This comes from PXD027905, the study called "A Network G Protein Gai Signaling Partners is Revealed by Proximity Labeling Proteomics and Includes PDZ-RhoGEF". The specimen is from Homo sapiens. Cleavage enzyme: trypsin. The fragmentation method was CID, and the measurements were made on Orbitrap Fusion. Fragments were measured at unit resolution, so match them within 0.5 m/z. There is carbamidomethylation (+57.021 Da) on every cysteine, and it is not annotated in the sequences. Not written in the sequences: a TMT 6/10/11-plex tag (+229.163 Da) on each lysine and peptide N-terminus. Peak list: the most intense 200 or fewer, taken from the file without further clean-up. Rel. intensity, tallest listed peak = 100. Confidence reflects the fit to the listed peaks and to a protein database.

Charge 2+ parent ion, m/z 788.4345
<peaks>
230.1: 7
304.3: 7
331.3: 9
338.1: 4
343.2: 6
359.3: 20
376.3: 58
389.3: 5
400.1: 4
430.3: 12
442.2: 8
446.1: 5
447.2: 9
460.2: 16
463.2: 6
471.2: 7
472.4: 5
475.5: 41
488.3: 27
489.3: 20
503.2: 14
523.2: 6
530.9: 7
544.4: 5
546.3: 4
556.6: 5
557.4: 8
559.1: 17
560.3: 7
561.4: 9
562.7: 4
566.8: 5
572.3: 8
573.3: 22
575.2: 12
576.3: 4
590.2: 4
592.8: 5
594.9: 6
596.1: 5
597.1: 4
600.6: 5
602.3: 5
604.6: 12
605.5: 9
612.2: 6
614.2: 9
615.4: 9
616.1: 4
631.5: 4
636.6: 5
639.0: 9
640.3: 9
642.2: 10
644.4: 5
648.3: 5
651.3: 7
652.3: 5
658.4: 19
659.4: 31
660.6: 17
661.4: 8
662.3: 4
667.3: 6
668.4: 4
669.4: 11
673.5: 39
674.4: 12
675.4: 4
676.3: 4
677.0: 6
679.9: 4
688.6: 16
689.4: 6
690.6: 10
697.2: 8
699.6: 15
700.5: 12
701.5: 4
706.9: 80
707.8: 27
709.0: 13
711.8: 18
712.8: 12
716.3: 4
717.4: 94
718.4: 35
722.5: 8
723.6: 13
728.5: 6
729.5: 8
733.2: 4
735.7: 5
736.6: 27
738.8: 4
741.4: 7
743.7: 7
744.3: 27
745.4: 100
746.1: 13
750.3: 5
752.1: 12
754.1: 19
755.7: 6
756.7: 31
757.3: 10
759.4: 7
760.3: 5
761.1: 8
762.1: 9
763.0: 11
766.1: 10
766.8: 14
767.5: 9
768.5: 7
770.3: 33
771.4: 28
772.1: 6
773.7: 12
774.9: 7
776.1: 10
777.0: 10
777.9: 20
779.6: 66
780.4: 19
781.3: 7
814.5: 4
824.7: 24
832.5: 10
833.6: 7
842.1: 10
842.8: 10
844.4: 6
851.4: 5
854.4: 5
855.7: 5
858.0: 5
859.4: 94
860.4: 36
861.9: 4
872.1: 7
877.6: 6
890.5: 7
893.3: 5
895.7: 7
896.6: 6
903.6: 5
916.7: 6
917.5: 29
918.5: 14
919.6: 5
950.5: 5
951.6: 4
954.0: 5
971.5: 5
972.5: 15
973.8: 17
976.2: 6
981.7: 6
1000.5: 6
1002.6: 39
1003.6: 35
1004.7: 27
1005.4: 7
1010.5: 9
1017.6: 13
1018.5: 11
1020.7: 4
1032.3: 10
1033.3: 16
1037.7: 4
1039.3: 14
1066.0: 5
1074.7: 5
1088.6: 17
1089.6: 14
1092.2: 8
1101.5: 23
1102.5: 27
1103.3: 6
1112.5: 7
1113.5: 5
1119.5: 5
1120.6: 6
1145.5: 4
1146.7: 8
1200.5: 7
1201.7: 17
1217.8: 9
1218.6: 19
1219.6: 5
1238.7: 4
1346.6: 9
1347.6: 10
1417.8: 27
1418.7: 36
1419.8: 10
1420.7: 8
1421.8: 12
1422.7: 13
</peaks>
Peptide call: EEANADLEVK
Certainty: very high, 99%
Mods: only the fixed ones
Elemental formula: C62[13C]8H116N14[15N]2O24
Calculated mass: 1574.8557 Da
Precursor mass error: -0.8 ppm
Explained intensity: 27%
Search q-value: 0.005
Neutral mass: 1574.854 Da
Specificity: one end was not made by the enzyme
What each peak is:
359.3: b1
376.3: y1
460.2: a2
475.5: y2
488.3: b2
673.5: b4
674.4: b4 iso1
717.4: y4
718.4: y4 iso1
744.3: b5
779.6: parent-H2O^2+
814.5: y5-H2O
832.5: y5
833.6: y5 iso1
859.4: b6
860.4: b6 iso1
903.6: y6
972.5: b7
1000.5: y7-NH3
1017.6: y7
1088.6: y8
1089.6: y8 iso1
1101.5: b8
1217.8: y9